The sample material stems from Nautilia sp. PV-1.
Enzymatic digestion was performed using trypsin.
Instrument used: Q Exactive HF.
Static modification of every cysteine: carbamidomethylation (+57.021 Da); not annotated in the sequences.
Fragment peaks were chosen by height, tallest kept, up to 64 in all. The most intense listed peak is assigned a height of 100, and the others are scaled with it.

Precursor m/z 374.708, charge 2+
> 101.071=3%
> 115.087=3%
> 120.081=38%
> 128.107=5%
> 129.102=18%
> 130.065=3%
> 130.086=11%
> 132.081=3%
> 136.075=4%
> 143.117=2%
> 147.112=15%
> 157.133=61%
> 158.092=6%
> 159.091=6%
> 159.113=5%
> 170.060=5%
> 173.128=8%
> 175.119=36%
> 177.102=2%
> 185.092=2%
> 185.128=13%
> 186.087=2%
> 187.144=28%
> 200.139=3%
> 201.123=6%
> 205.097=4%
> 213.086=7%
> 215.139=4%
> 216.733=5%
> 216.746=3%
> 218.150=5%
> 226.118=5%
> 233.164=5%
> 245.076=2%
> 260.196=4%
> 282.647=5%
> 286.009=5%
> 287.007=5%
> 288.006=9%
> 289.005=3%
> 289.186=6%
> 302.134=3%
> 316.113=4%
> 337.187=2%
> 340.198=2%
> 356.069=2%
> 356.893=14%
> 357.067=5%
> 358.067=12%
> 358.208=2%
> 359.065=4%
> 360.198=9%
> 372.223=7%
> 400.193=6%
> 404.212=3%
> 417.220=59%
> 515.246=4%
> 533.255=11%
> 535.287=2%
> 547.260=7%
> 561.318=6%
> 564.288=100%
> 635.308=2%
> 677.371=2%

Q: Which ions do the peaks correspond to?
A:
mz,ion
175.12,y1 +R
360.20,y3 +GQ
417.22,y4 +G
564.29,y5 +F
282.65,y5(2+)
677.37,y6 +L
185.13,b2 +AL
158.09,y1-NH3
400.19,y4-NH3
547.26,y5-NH3
157.13,a2
177.10,internal FG-CO
186.09,internal GQ
205.10,internal FG
101.07,Imm-Q
120.08,Imm-F

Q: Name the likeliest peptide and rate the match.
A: {"ALFGGQR": "fairly confident"}

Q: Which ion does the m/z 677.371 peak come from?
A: The ion observed at m/z 677.371 is y6. It represents the last 6 residues (LFGGQR), charge 1+.

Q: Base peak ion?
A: m/z 564.288 is identified as y5, representing the last 5 residues (FGGQR), charge 1+.